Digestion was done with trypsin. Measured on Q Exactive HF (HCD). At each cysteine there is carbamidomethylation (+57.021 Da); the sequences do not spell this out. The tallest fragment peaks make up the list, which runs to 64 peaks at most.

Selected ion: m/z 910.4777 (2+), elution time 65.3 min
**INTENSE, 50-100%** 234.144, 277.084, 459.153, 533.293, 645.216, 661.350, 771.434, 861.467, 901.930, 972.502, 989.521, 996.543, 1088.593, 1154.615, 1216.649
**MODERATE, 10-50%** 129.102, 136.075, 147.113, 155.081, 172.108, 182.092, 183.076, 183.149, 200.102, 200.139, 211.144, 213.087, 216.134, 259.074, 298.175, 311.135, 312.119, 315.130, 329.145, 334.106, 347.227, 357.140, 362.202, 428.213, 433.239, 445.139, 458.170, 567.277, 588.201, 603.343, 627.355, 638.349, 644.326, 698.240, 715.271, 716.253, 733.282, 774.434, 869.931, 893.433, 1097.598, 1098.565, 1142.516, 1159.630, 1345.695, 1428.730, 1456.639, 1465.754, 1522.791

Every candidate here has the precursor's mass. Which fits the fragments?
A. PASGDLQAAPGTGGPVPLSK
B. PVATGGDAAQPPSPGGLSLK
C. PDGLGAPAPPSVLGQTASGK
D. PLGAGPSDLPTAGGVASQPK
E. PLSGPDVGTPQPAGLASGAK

PLSGPDVGTPQPAGLASGAK, listed as E.

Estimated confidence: confident, 99%
Ion assignments:
129.102 → y1-18
147.113 → y1
183.149 → a2
200.139 → y2-18
211.144 → b2
298.175 → b3
357.140 → internal SGPD
362.202 → y4
433.239 → y5
567.277 → b6
603.343 → y7
771.434 → y9
996.543 → y11
1097.598 → y12
1154.615 → y13
1465.754 → y16
1522.791 → y17